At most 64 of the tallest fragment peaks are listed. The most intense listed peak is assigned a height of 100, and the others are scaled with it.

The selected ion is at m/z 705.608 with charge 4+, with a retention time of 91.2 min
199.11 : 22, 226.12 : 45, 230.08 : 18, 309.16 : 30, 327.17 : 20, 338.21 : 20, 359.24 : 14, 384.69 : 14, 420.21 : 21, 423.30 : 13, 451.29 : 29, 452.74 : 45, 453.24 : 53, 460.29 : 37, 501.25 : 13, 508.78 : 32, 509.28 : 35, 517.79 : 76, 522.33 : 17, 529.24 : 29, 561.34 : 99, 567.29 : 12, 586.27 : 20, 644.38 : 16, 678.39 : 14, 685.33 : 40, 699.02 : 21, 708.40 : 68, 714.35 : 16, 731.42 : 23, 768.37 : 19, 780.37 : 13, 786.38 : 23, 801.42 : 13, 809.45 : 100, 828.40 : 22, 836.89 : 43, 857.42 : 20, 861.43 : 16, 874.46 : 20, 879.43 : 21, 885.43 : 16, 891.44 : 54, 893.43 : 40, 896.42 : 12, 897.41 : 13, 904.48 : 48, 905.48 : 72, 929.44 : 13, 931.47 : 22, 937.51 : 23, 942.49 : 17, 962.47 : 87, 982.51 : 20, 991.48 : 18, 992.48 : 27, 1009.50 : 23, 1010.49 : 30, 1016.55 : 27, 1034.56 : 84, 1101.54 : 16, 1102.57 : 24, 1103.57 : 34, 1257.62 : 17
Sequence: NPM[Oxidation]GIGVTATNFTTHNIPQTFTTAIR
How sure: 0.98
Modified residues: oxidation on M3; Explained intensity: 54%; Backbone bonds with an ion: 15 of 25; From protein: PR domain zinc finger protein 2 (PRDM2, Q13029); Taxon: Homo sapiens; Precursor neutral mass: 2818.403 Da; Order taken from the database: N1-I5, F12-N16, A24-R26
Peak annotations: y7 = 809.45; y5 = 561.34; y9 = 1034.56; y9^2 = 517.79; y6 = 708.40; internal NIPQ = 453.24; internal PQ = 226.12; b16^2 = 836.89; b7 = 685.33; b17^2 = 893.43; y4 = 460.29; y9-H2O^2 iso1 = 509.28; y9-H2O^2 = 508.78; internal PQT-H2O = 309.16; b5 = 529.24; y9-H2O = 1016.55; b8 = 786.38; y8 = 937.51; y16^2 = 931.47; internal PQT = 327.17; b9 = 857.42; y15^2 = 874.46; b6 = 586.27; b8-H2O = 768.37; b24-H2O^2 = 1257.62; y3 = 359.24; a5 = 501.25

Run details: The sample originates from Homo sapiens. Sample details: strain: U2OS; treatment: hydroxyurea; time: 24 h; extract: His10-SUMO-2 conjugate purification (denaturing). Peptides were produced with trypsin as the protease. The spectra were recorded with HCD fragmentation.